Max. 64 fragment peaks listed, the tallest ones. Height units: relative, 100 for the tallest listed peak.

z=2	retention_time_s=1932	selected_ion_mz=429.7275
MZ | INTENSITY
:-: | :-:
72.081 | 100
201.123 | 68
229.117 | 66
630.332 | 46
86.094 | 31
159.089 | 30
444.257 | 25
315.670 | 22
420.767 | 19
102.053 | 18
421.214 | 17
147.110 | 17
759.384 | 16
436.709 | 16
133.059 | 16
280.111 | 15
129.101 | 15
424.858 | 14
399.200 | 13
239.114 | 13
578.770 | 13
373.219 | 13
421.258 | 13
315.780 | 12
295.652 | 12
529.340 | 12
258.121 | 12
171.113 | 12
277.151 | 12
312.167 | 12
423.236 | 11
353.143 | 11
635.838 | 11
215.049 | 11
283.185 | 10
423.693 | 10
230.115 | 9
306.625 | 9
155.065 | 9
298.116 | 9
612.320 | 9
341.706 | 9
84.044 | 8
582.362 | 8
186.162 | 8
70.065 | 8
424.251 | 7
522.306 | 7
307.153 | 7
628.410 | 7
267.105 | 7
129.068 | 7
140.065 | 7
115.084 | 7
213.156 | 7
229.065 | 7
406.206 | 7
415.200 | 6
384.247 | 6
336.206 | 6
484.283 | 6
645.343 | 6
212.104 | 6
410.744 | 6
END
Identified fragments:
y3	373.219
y4	444.257
y5	630.332
y5++	315.670
y6	759.384
b2	229.117
b3	415.200
y5-H2O	612.320
y5-NH3++	307.153
a2	201.123
p-NH3++	421.214
internal-WA	258.121
Imm-P	70.065
Imm-V	72.081
Imm-E-H2O	84.044
Imm-W	159.089
Proposed sequence: VEWATPR (0.80)
Neutral mass: 857.440 Da

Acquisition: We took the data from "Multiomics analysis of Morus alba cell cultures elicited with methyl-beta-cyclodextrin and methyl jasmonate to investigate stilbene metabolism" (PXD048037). The sample material stems from Morus alba. Conditions of this sample: material: suspension culture cells; extract: total protein, phenol extraction, tryptic digest. The digestion used trypsin. Acquisition details: instrument 6550 iFunnel Q-TOF LC/MS, fragmentation CID.